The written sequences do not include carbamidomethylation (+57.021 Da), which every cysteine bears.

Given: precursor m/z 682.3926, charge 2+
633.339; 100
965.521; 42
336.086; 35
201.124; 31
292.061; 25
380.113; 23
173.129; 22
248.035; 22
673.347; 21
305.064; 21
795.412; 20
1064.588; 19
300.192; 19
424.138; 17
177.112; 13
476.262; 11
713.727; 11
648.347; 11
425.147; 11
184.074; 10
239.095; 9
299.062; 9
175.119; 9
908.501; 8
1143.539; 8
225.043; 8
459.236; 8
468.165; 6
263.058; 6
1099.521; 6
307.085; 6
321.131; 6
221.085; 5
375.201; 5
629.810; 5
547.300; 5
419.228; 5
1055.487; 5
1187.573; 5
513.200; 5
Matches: {"SIVVGLFTAPGFR": "99%"}
Modified residues: none
Calculated monoisotopic mass: 1362.7660 Da
Bonds covered: 9 of 12
Protein match: Angiotensinogen (Agt, Q3UTR7)
Position in protein: 201-213
Species: Mus musculus
Measured neutral mass: 1362.771 Da
Peak labels: 175.119 is y(1), 476.262 is y(4), 547.300 is y(5), 648.347 is y(6), 795.412 is y(7), 908.501 is y(8), 965.521 is y(9), 1064.588 is y(10), 201.124 is b(2), 300.192 is b(3), 459.236 is y(4)-NH3, 173.129 is a(2), 419.228 is int(GLFT)

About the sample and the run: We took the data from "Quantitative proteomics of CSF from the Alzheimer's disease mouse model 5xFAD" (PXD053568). Sample species: Mus musculus. Digestion protease: trypsin. Fragment spectra were generated by HCD and measured on Q Exactive HF.